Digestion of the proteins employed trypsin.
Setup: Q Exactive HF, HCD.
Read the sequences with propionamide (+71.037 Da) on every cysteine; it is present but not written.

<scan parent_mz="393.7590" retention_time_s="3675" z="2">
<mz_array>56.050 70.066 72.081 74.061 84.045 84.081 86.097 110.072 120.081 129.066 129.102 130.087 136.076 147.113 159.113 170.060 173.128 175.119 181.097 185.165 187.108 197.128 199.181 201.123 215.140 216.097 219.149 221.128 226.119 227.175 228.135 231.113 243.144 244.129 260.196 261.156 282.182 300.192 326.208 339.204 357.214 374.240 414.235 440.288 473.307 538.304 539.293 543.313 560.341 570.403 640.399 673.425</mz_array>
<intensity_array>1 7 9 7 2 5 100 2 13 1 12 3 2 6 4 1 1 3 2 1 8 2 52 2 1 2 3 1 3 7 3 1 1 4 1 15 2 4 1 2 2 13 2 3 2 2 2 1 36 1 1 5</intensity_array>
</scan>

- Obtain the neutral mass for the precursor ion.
  By the relation M = (m/z − 1.00728) × 2, M is 785.503 Da.

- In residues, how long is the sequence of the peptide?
  7 residues.

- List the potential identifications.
  LISVLNK, probability 99%

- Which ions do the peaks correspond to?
  y1 at 147.113, y2 at 261.156, y3 at 374.240, y4 at 473.307, y5 at 560.341, y6 at 673.425, b2 at 227.175, b6 at 640.399, y1-H2O at 129.102, y1-NH3 at 130.087, y2-H2O at 243.144, y2-NH3 at 244.129, y3-NH3 at 357.214, y5-NH3 at 543.313, a2 at 199.181, int(SV-CO) at 159.113, int(IS-CO) at 173.128, int(SV) at 187.108, int(IS) at 201.123, int(LN) at 228.135, int(ISV-H2O) at 282.182, int(ISV) at 300.192, int(SVLN) at 414.235, imm. V at 72.081, imm. K-NH3 at 84.081, imm. L/I at 86.097

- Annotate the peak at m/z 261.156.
  The signal at m/z 261.156 corresponds to y2, namely the last 2 residues (NK), charge 1+.

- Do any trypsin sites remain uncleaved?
  Missed cleavages: none.

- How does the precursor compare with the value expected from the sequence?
  The expected m/z is 393.7578, making the error +3.0 ppm.